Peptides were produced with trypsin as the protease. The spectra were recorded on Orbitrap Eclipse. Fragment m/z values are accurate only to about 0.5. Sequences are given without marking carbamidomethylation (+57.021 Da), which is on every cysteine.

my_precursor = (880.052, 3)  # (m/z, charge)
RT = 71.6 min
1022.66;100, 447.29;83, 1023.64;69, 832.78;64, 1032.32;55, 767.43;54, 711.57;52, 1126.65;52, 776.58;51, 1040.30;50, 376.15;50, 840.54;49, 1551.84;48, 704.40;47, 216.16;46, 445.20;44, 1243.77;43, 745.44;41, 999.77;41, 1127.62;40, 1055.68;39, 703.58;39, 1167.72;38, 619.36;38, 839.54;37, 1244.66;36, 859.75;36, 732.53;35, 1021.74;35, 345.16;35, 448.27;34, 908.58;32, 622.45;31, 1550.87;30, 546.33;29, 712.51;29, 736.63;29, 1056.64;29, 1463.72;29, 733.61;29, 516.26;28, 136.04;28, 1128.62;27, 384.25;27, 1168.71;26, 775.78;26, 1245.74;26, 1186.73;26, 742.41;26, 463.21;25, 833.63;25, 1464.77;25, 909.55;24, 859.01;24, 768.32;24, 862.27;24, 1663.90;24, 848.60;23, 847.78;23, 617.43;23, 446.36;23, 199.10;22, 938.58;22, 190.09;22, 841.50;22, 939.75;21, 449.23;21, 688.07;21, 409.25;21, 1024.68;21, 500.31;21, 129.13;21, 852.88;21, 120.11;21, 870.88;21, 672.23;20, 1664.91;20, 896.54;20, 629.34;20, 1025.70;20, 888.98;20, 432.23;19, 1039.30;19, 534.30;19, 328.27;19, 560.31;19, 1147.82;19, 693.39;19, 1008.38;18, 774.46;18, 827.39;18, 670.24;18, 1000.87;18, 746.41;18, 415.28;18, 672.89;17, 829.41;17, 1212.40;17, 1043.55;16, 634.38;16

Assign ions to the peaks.
120.11 Imm-F
136.04 Imm-Y
199.10 b2-NH3
216.16 b2
328.27 b3-NH3
345.16 b3
409.25 y3
415.28 b4-NH3
432.23 b4
546.33 y4
617.43 y5
622.45 y11²⁺
732.53 y13²⁺
736.63 y20³⁺
745.44 y7
746.41 y7 isotope
832.78 y15²⁺
862.27 b8
888.98 y16²⁺
908.58 y8
938.58 b17-H2O²⁺
1147.82 y21²⁺
1186.73 y10
1212.40 y22²⁺
1243.77 y11
1244.66 y11 isotope
1463.72 y13
1464.77 y13 isotope
1550.87 y14
1663.90 y15
1664.91 y15 isotope

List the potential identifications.
TNESEDDALLSGYGYDYGAAHSFR - 0.99

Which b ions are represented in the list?
b2, b3, b4 and b8.

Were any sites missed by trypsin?
No missed cleavages.

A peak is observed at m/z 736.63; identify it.
m/z 736.63, ion y20³⁺, the last 20 residues (EDDALLSGYGYDYGAAHSFR), charge 3+.

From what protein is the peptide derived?
Microneme protein MIC7 (MIC7, A0A125YX17), residues 316 to 339.